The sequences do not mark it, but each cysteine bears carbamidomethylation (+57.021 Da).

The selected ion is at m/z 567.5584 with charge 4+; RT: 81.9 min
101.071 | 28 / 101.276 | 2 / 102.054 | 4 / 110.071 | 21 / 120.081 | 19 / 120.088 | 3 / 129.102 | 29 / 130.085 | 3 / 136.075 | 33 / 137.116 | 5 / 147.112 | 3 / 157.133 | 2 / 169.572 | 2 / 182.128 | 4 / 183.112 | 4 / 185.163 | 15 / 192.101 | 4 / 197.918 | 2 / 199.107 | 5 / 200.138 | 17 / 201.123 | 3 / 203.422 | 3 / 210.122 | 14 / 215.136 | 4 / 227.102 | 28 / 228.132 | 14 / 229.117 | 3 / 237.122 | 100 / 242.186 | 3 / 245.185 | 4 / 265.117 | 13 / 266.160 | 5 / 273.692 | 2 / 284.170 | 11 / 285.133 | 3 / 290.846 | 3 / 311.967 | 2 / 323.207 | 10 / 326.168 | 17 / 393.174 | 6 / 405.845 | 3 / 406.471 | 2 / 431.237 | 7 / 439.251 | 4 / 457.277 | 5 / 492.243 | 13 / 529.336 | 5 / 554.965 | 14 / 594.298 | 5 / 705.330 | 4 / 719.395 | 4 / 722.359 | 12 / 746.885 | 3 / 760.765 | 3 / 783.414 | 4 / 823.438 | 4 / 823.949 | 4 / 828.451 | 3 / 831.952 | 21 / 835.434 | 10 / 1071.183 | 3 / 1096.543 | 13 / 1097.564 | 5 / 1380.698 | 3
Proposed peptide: TYQVIPEVIKNFIQYFHK
How sure: high
Mods: none
Molecular formula: C110H163N25O27
Error: -4.6 ppm
Explained intensity: 79%
Taxon: Homo sapiens
Stretches of unproven order: T1-Y2, E7-K10, N11-F12
Marked peaks: 147.11 y(1)+ | 284.17 y(2)+ | 431.24 y(3)+ | 594.30 y(4)+ | 722.36 y(5)+ | 835.43 y(6)+ | 1096.54 y(8)+ | 783.41 y(12)++ | 831.95 y(13)++ | 554.97 y(13)+++ | 265.12 b(2)+ | 393.17 b(3)+ | 492.24 b(4)+ | 129.10 y(1)-H2O+ | 130.09 y(1)-NH3+ | 266.16 y(2)-H2O+ | 705.33 y(5)-NH3+ | 823.44 y(13)-NH3++ | 828.45 b(14)-H2O++ | 237.12 a(2)+ | 199.11 internal PE-CO | 200.14 internal QV-CO | 201.12 internal EV-CO | 227.10 internal PE | 228.13 internal QV | 229.12 internal EV | 242.19 internal IK | 285.13 internal FH | 326.17 internal PEV | 439.25 internal VIPE | 101.07 Q immonium | 102.05 E immonium | 110.07 H immonium | 120.08 F immonium | 136.08 Y immonium

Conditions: The sample is from Homo sapiens. The sample: material: cell lysate; method: SILAC, Q Exactive; silac pair: MCF-10A vs MCF-7. Fragmentation technique: HCD.